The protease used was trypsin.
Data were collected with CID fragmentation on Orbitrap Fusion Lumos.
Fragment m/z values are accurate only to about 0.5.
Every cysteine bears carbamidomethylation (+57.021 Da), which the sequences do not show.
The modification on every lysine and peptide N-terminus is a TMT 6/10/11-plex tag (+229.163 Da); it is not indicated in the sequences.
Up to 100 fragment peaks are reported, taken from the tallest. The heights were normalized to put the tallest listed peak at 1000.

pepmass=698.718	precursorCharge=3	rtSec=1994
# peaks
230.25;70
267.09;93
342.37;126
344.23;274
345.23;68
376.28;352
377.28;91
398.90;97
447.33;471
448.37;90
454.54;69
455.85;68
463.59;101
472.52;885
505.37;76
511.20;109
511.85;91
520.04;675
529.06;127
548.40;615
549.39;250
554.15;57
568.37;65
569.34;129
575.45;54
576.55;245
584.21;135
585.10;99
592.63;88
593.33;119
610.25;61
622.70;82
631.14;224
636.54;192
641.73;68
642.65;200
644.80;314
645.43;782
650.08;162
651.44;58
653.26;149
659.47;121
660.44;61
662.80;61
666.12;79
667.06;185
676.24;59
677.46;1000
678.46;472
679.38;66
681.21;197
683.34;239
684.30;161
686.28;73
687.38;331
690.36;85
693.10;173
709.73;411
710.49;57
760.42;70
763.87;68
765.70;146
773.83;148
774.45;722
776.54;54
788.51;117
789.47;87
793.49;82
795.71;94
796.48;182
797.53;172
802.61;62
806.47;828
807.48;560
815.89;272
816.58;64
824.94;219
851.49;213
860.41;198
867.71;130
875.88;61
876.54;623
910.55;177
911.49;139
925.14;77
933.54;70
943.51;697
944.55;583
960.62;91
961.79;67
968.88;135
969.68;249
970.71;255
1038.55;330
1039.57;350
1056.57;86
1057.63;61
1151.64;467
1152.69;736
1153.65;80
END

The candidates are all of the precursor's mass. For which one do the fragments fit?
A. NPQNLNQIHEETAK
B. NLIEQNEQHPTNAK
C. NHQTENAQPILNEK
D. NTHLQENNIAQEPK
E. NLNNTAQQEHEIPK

It's A: NPQNLNQIHEETAK. Totals of matched b and y ions: 24 for A, 8 for B, 11 for C, 6 for D and 5 for E.

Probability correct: 0.99
Assigned peaks: y1 at 376.28, y2 at 447.33, y3 at 548.40, y4 at 677.46, y5 at 806.47, y6 at 943.51, y6++ at 472.52, y7 at 1056.57, y7++ at 529.06, y9++ at 650.08, y11++ at 763.87, b1 at 344.23, b3 at 569.34, b4 at 683.34, b5 at 796.48, b6 at 910.55, b7 at 1038.55, b7++ at 520.04, b8 at 1151.64, b8++ at 576.55, b9++ at 644.80, b10++ at 709.73, b11++ at 773.83, b13++ at 860.41, y1 isotope at 377.28, y2 isotope at 448.37, y3 isotope at 549.39, y4 isotope at 678.46, y5 isotope at 807.48, y7 isotope at 1057.63